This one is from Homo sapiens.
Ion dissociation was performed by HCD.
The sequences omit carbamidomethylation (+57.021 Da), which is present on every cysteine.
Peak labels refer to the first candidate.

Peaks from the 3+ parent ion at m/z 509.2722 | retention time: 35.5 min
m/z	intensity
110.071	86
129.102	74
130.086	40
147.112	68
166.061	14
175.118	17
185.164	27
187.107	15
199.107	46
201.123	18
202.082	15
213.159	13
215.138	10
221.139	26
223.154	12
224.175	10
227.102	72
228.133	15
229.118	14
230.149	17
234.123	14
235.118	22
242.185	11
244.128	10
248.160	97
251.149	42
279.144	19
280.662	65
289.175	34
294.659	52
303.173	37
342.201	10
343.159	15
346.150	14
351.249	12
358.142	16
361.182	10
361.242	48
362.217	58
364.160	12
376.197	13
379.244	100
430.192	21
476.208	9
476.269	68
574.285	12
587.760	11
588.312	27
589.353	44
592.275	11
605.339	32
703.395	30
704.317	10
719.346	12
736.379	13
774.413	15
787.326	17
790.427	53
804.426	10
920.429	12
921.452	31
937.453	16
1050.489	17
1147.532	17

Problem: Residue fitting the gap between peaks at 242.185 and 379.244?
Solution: Taking the difference yields 137.059, in agreement with histidine (H), residue mass 137.059.

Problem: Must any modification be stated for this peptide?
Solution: No modification to report.

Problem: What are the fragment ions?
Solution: 110.07 immonium H; 129.10 y1-H2O; 130.09 y1-NH3; 147.11 y1; 199.11 internal-PE-CO; 201.12 internal-LD-CO; 202.08 internal-SN; 215.14 internal-LT; 223.15 internal-LH-CO; 224.18 b2-H2O; 227.10 internal-PE; 228.13 internal-NL; 229.12 internal-LD; 230.15 y2-H2O; 235.12 internal-HP; 242.19 b2; 248.16 y2; 251.15 internal-LH; 294.66 b5-NH3++; 303.17 b5++; 342.20 internal-LDL; 343.16 internal-NLD; 346.15 internal-HPE-H2O; 351.25 a3; 358.14 internal-PEM; 361.24 y3; 362.22 b3-NH3; 364.16 internal-HPE; 379.24 b3; 430.19 internal-SNLD; 476.27 y4; 574.29 y10++; 588.31 b5-NH3; 589.35 y5; 605.34 b5; 703.40 y6; 719.35 b6-NH3; 736.38 b6; 790.43 y7; 920.43 b8-NH3; 937.45 b8

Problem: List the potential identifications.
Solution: {"KLHPEMSNLDLTK": "99%"}

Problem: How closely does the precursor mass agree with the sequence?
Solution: A theoretical m/z of 509.2729 puts the error at -1.5 ppm.

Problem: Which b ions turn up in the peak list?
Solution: b2, b3, b5, b6 and b8.

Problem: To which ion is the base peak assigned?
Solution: m/z 379.244 is labelled b3, which refers to the first 3 residues (KLH), charge 1+.